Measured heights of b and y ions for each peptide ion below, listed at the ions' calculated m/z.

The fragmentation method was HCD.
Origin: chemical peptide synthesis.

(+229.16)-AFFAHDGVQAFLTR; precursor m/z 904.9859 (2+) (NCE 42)
[175.119,0.51](y1) [276.167,0.08](y2) [301.207,1.00](b1) [389.251,0.06](y3) [448.276,0.48](b2) [488.248,0.47](b7(2+)) [536.319,0.05](y4) [537.782,0.16](b8(2+)) [595.344,0.34](b3) [601.811,0.14](b9(2+))
[607.356,0.07](y5) [637.330,0.05](b10(2+)) [666.381,0.35](b4) [735.415,0.05](y6) [803.440,0.05](b5) [834.483,0.02](y7) [891.505,0.54](y8) [918.467,0.10](b6) [975.489,0.04](b7) [1006.532,0.11](y9)
[1074.557,0.02](b8) [1143.591,0.05](y10) [1214.628,0.06](y11) [1273.653,0.02](b10) [1361.696,0.03](y12) [1508.765,0.03](y13)

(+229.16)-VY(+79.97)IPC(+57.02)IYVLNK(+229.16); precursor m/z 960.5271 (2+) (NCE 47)
[329.239,1.00](b1) [376.276,0.22](y1) [490.319,0.18](y2) [572.268,0.79](b2) [603.403,0.14](y3) [685.352,0.28](b3) [702.471,0.06](y4) [782.405,0.01](b4) [865.534,0.04](y5) [942.436,0.06](b5)
[1218.583,0.01](b7)

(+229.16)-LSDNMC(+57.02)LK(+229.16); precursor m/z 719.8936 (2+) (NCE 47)
[343.254,0.72](b1) [376.276,0.77](y1) [430.286,0.24](b2) [489.360,0.26](y2) [545.313,1.00](b3) [649.390,0.18](y3) [659.356,0.53](b4) [780.431,0.07](y4) [790.397,0.15](b5) [894.474,0.06](y5)
[950.427,0.10](b6) [1063.511,0.02](b7) [1096.533,0.03](y7)